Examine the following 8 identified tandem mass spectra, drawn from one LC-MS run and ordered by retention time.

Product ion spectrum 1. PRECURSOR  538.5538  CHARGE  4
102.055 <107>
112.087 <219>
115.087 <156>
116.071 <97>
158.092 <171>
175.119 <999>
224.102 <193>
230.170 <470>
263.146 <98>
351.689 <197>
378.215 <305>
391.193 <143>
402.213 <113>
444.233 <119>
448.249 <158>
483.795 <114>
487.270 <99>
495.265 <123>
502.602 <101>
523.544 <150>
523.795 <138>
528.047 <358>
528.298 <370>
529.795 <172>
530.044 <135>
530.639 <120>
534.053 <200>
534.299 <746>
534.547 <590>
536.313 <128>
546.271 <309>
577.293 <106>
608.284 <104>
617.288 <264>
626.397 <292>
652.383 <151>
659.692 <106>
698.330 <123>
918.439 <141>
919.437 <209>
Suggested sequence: [+229.1629]-GGSDREPTRPSRPILQR
Confidence: 0.90
Molecular formula: C87[13C]4H156N31[15N]O28
Calculated monoisotopic mass: 2150.1871 Da
Matched intensity: 53%
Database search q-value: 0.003
Organism: Mus musculus
Stretches of unproven order: G1-D4, E6-R9, P10-R12, P13-Q16
Peak labels:
102.055 <107> = E immonium
112.087 <219> = R-NH3 immonium
115.087 <156> = unassigned
116.071 <97> = unassigned
158.092 <171> = y1-NH3
175.119 <999> = y1
224.102 <193> = unassigned
230.170 <470> = intact tag
263.146 <98> = unassigned
351.689 <197> = b5++
378.215 <305> = unassigned
391.193 <143> = unassigned
402.213 <113> = unassigned
444.233 <119> = unassigned
448.249 <158> = unassigned
483.795 <114> = y8++
487.270 <99> = unassigned
495.265 <123> = unassigned
502.602 <101> = unassigned
523.544 <150> = unassigned
523.795 <138> = unassigned
528.047 <358> = unassigned
528.298 <370> = unassigned
529.795 <172> = unassigned
530.044 <135> = unassigned
530.639 <120> = unassigned
534.053 <200> = precursor-H2O++++
534.299 <746> = precursor-NH3++++
534.547 <590> = precursor-NH3++++ 13C
536.313 <128> = unassigned
546.271 <309> = b4
577.293 <106> = unassigned
608.284 <104> = unassigned
617.288 <264> = unassigned
626.397 <292> = y5
652.383 <151> = y11-NH3++
659.692 <106> = b16+++
698.330 <123> = unassigned
918.439 <141> = unassigned
919.437 <209> = unassigned

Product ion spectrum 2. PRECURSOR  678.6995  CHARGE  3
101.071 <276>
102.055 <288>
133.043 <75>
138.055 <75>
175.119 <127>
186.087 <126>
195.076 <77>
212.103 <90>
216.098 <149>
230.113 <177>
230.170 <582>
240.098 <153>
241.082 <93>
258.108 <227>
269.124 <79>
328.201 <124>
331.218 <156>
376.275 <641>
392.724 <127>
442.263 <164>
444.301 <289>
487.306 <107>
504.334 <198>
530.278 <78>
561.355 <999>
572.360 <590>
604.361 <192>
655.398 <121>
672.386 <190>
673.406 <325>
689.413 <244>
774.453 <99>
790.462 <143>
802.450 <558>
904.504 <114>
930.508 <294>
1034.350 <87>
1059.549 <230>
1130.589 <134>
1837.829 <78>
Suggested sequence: [+229.1629]-TLQTEQEANTQGQK[+229.1629]
Confidence: 0.99
Molecular formula: C79[13C]8H146N22[15N]2O31
Calculated monoisotopic mass: 2033.0795 Da
Matched intensity: 84%
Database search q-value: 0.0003
Organism: Mus musculus
Stretches of unproven order: none
Peak labels:
101.071 <276> = Q immonium
102.055 <288> = E immonium
133.043 <75> = unassigned
138.055 <75> = unassigned
175.119 <127> = unassigned
186.087 <126> = internal AN
195.076 <77> = unassigned
212.103 <90> = internal QT-H2O
216.098 <149> = internal NT
230.113 <177> = internal QT
230.170 <582> = intact tag
240.098 <153> = internal EQ-H2O
241.082 <93> = unassigned
258.108 <227> = internal EQ
269.124 <79> = unassigned
328.201 <124> = unassigned
331.218 <156> = b1
376.275 <641> = y1
392.724 <127> = unassigned
442.263 <164> = unassigned
444.301 <289> = b2
487.306 <107> = y2-NH3
504.334 <198> = y2
530.278 <78> = unassigned
561.355 <999> = y3
572.360 <590> = b3
604.361 <192> = unassigned
655.398 <121> = b4-H2O
672.386 <190> = y4-NH3
673.406 <325> = b4
689.413 <244> = y4
774.453 <99> = a5
790.462 <143> = y5
802.450 <558> = b5
904.504 <114> = y6
930.508 <294> = b6
1034.350 <87> = unassigned
1059.549 <230> = b7
1130.589 <134> = b8
1837.829 <78> = unassigned

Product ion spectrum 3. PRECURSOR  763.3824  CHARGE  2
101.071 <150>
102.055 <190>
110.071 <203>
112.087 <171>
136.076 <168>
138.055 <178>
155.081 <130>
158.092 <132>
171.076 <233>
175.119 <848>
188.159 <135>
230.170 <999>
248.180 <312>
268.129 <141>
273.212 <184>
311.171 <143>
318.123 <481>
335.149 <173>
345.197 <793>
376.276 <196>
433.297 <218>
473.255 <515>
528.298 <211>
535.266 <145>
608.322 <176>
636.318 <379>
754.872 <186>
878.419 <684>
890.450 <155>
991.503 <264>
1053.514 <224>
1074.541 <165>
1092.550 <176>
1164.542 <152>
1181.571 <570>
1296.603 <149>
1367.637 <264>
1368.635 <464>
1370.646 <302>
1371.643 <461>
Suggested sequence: [+229.1629]-DQYQNITVC[+57.0215]R
Confidence: 0.99
Molecular formula: C61[13C]4H105N18[15N]O21S
Calculated monoisotopic mass: 1524.7558 Da
Matched intensity: 65%
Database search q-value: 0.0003
Organism: Mus musculus
Stretches of unproven order: Q4-N5
Peak labels:
101.071 <150> = Q immonium
102.055 <190> = unassigned
110.071 <203> = unassigned
112.087 <171> = R-NH3 immonium
136.076 <168> = Y immonium
138.055 <178> = unassigned
155.081 <130> = unassigned
158.092 <132> = y1-NH3
171.076 <233> = unassigned
175.119 <848> = y1
188.159 <135> = unassigned
230.170 <999> = intact tag
248.180 <312> = unassigned
268.129 <141> = unassigned
273.212 <184> = unassigned
311.171 <143> = unassigned
318.123 <481> = y2-NH3
335.149 <173> = y2
345.197 <793> = b1
376.276 <196> = unassigned
433.297 <218> = unassigned
473.255 <515> = b2
528.298 <211> = unassigned
535.266 <145> = y4
608.322 <176> = a3
636.318 <379> = b3
754.872 <186> = precursor-NH3++
878.419 <684> = b5
890.450 <155> = y7
991.503 <264> = b6
1053.514 <224> = y8
1074.541 <165> = b7-H2O
1092.550 <176> = b7
1164.542 <152> = y9-NH3
1181.571 <570> = y9
1296.603 <149> = unassigned
1367.637 <264> = unassigned
1368.635 <464> = unassigned
1370.646 <302> = unassigned
1371.643 <461> = unassigned

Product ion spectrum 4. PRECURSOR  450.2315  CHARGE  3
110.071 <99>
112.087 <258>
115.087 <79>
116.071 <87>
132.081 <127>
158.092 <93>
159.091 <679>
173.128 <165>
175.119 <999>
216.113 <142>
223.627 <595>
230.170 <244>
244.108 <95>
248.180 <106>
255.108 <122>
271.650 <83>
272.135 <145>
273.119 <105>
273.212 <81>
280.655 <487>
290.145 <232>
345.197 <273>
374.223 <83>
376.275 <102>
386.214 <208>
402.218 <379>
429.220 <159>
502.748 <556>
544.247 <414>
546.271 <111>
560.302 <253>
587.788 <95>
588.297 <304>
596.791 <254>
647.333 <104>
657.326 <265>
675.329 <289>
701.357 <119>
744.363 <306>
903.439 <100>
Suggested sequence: [+229.1629]-DGWSLDRDR
Confidence: 0.99
Molecular formula: C54[13C]4H90N17[15N]O19
Calculated monoisotopic mass: 1347.6734 Da
Matched intensity: 73%
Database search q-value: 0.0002
Organism: Mus musculus
Stretches of unproven order: L5-D6
Peak labels:
110.071 <99> = unassigned
112.087 <258> = R-NH3 immonium
115.087 <79> = unassigned
116.071 <87> = unassigned
132.081 <127> = unassigned
158.092 <93> = y1-NH3
159.091 <679> = W immonium
173.128 <165> = unassigned
175.119 <999> = y1
216.113 <142> = internal GW-CO
223.627 <595> = y3++
230.170 <244> = intact tag
244.108 <95> = internal GW
248.180 <106> = unassigned
255.108 <122> = unassigned
271.650 <83> = unassigned
272.135 <145> = y2-H2O
273.119 <105> = y2-NH3
273.212 <81> = unassigned
280.655 <487> = unassigned
290.145 <232> = y2
345.197 <273> = b1
374.223 <83> = a2
376.275 <102> = unassigned
386.214 <208> = unassigned
402.218 <379> = b2
429.220 <159> = y3-NH3
502.748 <556> = y8++
544.247 <414> = y4-NH3
546.271 <111> = unassigned
560.302 <253> = a3
587.788 <95> = b8++
588.297 <304> = b3
596.791 <254> = unassigned
647.333 <104> = a4
657.326 <265> = unassigned
675.329 <289> = b4
701.357 <119> = unassigned
744.363 <306> = y6-NH3
903.439 <100> = b6

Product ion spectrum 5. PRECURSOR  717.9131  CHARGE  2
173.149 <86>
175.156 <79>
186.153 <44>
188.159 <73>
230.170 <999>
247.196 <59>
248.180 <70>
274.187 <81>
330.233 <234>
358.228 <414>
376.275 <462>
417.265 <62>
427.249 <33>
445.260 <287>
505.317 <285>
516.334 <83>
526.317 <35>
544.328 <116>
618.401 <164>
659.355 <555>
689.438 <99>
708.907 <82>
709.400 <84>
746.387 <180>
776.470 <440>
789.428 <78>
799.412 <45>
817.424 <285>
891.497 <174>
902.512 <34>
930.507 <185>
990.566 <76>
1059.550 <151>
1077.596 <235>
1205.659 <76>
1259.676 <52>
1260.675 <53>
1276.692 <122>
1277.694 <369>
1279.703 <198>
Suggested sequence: [+229.1629]-QSVDSAIEK[+229.1629]
Confidence: 0.99
Molecular formula: C56[13C]8H109N13[15N]2O21
Calculated monoisotopic mass: 1433.8132 Da
Matched intensity: 81%
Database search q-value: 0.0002
Stretches of unproven order: none
Peak labels:
173.149 <86> = unassigned
175.156 <79> = unassigned
186.153 <44> = unassigned
188.159 <73> = unassigned
230.170 <999> = intact tag
247.196 <59> = unassigned
248.180 <70> = unassigned
274.187 <81> = unassigned
330.233 <234> = a1
358.228 <414> = b1
376.275 <462> = y1
417.265 <62> = a2
427.249 <33> = b2-H2O
445.260 <287> = b2
505.317 <285> = y2
516.334 <83> = a3
526.317 <35> = b3-H2O
544.328 <116> = b3
618.401 <164> = y3
659.355 <555> = b4
689.438 <99> = y4
708.907 <82> = precursor-H2O++
709.400 <84> = precursor-NH3++
746.387 <180> = b5
776.470 <440> = y5
789.428 <78> = a6
799.412 <45> = b6-H2O
817.424 <285> = b6
891.497 <174> = y6
902.512 <34> = a7
930.507 <185> = b7
990.566 <76> = y7
1059.550 <151> = b8
1077.596 <235> = y8
1205.659 <76> = unassigned
1259.676 <52> = unassigned
1260.675 <53> = unassigned
1276.692 <122> = unassigned
1277.694 <369> = unassigned
1279.703 <198> = unassigned

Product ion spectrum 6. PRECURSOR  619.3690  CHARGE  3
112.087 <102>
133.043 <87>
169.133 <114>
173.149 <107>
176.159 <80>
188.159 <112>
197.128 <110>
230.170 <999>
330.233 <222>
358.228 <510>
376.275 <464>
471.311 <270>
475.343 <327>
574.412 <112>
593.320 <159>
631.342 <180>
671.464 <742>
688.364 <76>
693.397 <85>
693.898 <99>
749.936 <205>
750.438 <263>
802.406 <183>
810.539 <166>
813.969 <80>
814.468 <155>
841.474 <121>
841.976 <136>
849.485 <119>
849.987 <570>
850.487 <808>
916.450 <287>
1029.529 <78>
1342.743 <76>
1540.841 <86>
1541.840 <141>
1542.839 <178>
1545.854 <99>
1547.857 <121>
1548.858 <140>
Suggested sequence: [+229.1629]-QLC[+57.0215]GNNIRPVVK[+229.1629]
Confidence: 0.99
Molecular formula: C75[13C]8H144N22[15N]2O21S
Calculated monoisotopic mass: 1855.0868 Da
Matched intensity: 65%
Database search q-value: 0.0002
Organism: Mus musculus
Stretches of unproven order: none
Peak labels:
112.087 <102> = R-NH3 immonium
133.043 <87> = C(cam) immonium
169.133 <114> = internal PV-CO
173.149 <107> = unassigned
176.159 <80> = unassigned
188.159 <112> = unassigned
197.128 <110> = internal PV
230.170 <999> = intact tag
330.233 <222> = a1
358.228 <510> = b1
376.275 <464> = y1
471.311 <270> = b2
475.343 <327> = y2
574.412 <112> = y3
593.320 <159> = b8++
631.342 <180> = b3
671.464 <742> = y4
688.364 <76> = b4
693.397 <85> = y10++
693.898 <99> = y10++ 13C
749.936 <205> = y11++
750.438 <263> = y11++ 13C
802.406 <183> = b5
810.539 <166> = y5-NH3
813.969 <80> = unassigned
814.468 <155> = unassigned
841.474 <121> = unassigned
841.976 <136> = unassigned
849.485 <119> = unassigned
849.987 <570> = unassigned
850.487 <808> = unassigned
916.450 <287> = b6
1029.529 <78> = b7
1342.743 <76> = unassigned
1540.841 <86> = unassigned
1541.840 <141> = unassigned
1542.839 <178> = unassigned
1545.854 <99> = unassigned
1547.857 <121> = unassigned
1548.858 <140> = unassigned

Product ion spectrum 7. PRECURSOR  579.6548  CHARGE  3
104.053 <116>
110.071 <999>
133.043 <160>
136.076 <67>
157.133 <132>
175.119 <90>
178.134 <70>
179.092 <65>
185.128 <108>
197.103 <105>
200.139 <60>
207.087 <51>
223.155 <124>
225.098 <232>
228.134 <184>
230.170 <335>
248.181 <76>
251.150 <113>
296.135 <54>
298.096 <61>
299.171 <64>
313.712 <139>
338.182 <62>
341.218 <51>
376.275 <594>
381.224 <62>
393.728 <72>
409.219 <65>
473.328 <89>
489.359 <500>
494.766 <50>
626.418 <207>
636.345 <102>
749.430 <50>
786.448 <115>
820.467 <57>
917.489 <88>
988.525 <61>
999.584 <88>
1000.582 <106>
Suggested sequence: [+229.1629]-VGSSEDIALHINPR
Confidence: 0.90
Molecular formula: C72[13C]4H126N21[15N]O24
Calculated monoisotopic mass: 1735.9420 Da
Matched intensity: 31%
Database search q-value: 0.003
Organism: Mus musculus
Stretches of unproven order: V1-I7, H10-P13
Peak labels:
104.053 <116> = unassigned
110.071 <999> = H immonium
133.043 <160> = unassigned
136.076 <67> = unassigned
157.133 <132> = unassigned
175.119 <90> = y1
178.134 <70> = unassigned
179.092 <65> = unassigned
185.128 <108> = unassigned
197.103 <105> = unassigned
200.139 <60> = unassigned
207.087 <51> = unassigned
223.155 <124> = unassigned
225.098 <232> = unassigned
228.134 <184> = unassigned
230.170 <335> = intact tag
248.181 <76> = unassigned
251.150 <113> = unassigned
296.135 <54> = unassigned
298.096 <61> = unassigned
299.171 <64> = unassigned
313.712 <139> = unassigned
338.182 <62> = unassigned
341.218 <51> = unassigned
376.275 <594> = unassigned
381.224 <62> = unassigned
393.728 <72> = unassigned
409.219 <65> = unassigned
473.328 <89> = unassigned
489.359 <500> = unassigned
494.766 <50> = unassigned
626.418 <207> = unassigned
636.345 <102> = y5
749.430 <50> = y6
786.448 <115> = unassigned
820.467 <57> = y7
917.489 <88> = b7
988.525 <61> = b8
999.584 <88> = unassigned
1000.582 <106> = unassigned

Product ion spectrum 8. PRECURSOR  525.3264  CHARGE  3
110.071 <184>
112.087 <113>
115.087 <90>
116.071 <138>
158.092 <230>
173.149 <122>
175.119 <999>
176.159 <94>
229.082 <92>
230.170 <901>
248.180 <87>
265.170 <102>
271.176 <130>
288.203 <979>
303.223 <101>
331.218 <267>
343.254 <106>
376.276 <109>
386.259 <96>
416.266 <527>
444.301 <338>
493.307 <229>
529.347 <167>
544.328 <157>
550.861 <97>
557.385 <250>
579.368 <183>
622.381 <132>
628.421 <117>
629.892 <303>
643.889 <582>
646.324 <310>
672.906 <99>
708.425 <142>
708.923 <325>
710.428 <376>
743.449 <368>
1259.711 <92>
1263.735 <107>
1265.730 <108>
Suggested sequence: [+229.1629]-TLLADK[+229.1629]GEIR
Confidence: 0.99
Molecular formula: C64[13C]8H126N16[15N]2O20
Calculated monoisotopic mass: 1572.9605 Da
Matched intensity: 65%
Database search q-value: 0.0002
Stretches of unproven order: none
Peak labels:
110.071 <184> = unassigned
112.087 <113> = R-NH3 immonium
115.087 <90> = unassigned
116.071 <138> = unassigned
158.092 <230> = y1-NH3
173.149 <122> = unassigned
175.119 <999> = y1
176.159 <94> = unassigned
229.082 <92> = unassigned
230.170 <901> = intact tag
248.180 <87> = unassigned
265.170 <102> = unassigned
271.176 <130> = y2-NH3
288.203 <979> = y2
303.223 <101> = a1
331.218 <267> = b1
343.254 <106> = unassigned
376.276 <109> = unassigned
386.259 <96> = unassigned
416.266 <527> = y5++
444.301 <338> = b2
493.307 <229> = unassigned
529.347 <167> = unassigned
544.328 <157> = internal ADK[+229.1629]
550.861 <97> = b6++
557.385 <250> = b3
579.368 <183> = b7++
622.381 <132> = y9++
628.421 <117> = b4
629.892 <303> = unassigned
643.889 <582> = b8++
646.324 <310> = unassigned
672.906 <99> = unassigned
708.425 <142> = unassigned
708.923 <325> = unassigned
710.428 <376> = unassigned
743.449 <368> = b5
1259.711 <92> = unassigned
1263.735 <107> = unassigned
1265.730 <108> = unassigned

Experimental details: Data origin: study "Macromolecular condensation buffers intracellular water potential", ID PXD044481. The sample analysed here came from Mus musculus. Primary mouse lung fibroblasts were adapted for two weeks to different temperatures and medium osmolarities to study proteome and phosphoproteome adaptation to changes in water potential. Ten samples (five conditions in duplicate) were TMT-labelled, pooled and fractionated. The proteins were cleaved with trypsin. Acquired on Q Exactive with HCD.